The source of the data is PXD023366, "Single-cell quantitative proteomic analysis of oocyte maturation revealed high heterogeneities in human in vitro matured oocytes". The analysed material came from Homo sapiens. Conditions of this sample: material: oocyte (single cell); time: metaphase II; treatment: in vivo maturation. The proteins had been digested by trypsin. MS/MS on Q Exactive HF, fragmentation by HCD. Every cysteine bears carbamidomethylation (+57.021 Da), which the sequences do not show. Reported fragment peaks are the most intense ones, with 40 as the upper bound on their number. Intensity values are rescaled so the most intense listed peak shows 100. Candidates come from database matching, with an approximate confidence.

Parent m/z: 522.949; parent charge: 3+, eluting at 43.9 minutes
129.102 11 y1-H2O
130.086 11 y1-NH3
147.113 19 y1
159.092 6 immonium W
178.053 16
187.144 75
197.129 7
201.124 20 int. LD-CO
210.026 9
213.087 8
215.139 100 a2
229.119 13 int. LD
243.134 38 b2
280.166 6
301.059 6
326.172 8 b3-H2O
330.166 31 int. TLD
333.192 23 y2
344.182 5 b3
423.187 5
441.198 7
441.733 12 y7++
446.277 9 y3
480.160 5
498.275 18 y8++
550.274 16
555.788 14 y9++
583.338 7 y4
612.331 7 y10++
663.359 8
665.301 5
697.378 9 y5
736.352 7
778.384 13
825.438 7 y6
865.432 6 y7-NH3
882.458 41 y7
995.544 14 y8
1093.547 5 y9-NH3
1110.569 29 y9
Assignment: LETLDLGQNHLWK
Match probability: 0.99
Alternative assignments: none
PTMs: none
Calculated mass: 1565.8202 Da
Explained intensity: 71%
Bonds covered: 11 of 12
Organism: Homo sapiens
Neutral mass: 1565.825 Da
Residues the ladder does not order: L1-E2